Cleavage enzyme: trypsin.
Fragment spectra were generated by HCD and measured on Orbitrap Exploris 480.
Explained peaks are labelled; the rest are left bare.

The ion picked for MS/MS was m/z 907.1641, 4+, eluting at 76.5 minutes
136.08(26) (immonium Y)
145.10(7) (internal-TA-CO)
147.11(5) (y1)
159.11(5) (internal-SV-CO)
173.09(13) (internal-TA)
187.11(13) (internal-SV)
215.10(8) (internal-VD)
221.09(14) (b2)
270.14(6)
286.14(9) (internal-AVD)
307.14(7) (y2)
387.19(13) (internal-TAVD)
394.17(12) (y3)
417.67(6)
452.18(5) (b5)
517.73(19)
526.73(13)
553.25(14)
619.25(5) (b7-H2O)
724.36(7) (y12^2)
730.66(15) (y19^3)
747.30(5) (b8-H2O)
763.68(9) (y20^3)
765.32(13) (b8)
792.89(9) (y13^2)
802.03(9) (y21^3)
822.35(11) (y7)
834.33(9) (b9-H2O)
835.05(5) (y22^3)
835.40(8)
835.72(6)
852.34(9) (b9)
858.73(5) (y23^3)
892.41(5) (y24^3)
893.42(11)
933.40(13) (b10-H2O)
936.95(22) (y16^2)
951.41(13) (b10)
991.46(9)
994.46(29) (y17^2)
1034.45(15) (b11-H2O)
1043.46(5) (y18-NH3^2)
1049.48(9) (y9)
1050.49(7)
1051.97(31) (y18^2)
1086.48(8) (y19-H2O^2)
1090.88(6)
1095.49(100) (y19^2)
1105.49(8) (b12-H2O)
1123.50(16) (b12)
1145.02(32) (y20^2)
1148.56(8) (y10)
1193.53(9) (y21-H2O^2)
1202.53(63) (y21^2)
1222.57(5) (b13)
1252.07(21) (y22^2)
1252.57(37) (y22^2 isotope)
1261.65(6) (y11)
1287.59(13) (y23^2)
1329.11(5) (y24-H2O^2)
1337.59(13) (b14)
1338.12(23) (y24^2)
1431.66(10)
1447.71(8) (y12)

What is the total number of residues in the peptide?
Residue count: 34.

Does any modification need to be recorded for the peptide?
Reportable modification: yes; carbamidomethylation on C33.

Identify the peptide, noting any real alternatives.
YGSGSGQQSVTAVDVSDDSNSHWLVRAPMAESC(+57.02)K
ID confidence: 0.99

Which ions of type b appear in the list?
b2, b5, b8, b9, b10, b12, b13 and b14.